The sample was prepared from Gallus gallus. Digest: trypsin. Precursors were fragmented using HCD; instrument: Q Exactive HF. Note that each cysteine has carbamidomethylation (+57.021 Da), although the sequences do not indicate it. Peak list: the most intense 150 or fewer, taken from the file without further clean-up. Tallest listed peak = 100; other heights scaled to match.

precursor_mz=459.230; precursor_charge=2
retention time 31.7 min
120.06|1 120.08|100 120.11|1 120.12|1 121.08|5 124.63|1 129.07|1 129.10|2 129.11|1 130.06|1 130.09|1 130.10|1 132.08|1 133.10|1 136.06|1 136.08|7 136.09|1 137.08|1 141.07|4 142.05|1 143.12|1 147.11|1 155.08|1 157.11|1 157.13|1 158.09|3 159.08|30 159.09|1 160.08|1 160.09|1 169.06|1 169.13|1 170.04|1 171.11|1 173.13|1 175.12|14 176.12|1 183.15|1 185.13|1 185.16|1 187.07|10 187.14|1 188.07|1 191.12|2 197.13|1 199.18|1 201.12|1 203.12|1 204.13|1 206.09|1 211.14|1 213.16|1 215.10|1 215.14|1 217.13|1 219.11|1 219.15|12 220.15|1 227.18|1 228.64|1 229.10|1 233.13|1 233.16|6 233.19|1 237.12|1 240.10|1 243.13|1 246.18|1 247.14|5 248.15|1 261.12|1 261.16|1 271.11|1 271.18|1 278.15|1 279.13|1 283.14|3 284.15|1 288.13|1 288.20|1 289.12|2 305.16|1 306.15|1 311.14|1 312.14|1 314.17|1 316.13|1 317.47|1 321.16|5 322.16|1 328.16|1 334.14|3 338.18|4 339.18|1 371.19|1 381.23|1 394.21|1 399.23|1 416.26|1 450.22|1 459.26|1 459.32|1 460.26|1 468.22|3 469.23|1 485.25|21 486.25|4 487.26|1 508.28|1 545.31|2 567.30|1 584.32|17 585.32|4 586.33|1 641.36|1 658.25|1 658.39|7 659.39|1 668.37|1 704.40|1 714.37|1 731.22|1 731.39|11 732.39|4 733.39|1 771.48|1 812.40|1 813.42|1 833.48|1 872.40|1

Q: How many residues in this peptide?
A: 7 amino acid residues.

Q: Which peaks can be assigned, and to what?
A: 175.12 is y1 +R, 338.18 is y2 +Y, 485.25 is y3 +F, 584.32 is y4 +V, 731.39 is y5 +F, 187.07 is b2 +DA, 334.14 is b3 +F, 157.11 is y1-18, 158.09 is y1-17, 321.16 is y2-17, 468.22 is y3-17, 567.30 is y4-17, 169.06 is b2-18, 316.13 is b3-18, 159.08 is a2, 306.15 is a3, 191.12 is int. AF-28, 219.11 is int. AF, 219.15 is int. FV-28, 247.14 is int. FV, 283.14 is int. FY-28, 311.14 is int. FY, 394.21 is int. FVF, 120.08 is imm F, 129.11 is imm R, 136.08 is imm Y, 121.08 is imm F isotope, 137.08 is imm Y isotope, 160.08 is a2 isotope, 176.12 is y1 isotope, 188.07 is b2 isotope, 220.15 is int. FV-28 isotope, 248.15 is int. FV isotope, 284.15 is int. FY-28 isotope, 312.14 is int. FY isotope, 322.16 is y2-17 isotope, 339.18 is y2 isotope, 469.23 is y3-17 isotope, 486.25 is y3 isotope, 487.26 is y3 2nd isotope, 585.32 is y4 isotope, 586.33 is y4 2nd isotope, 732.39 is y5 isotope, 733.39 is y5 2nd isotope

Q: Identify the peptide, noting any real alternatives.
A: DAFVFYR
Confidence in the match: high, 99%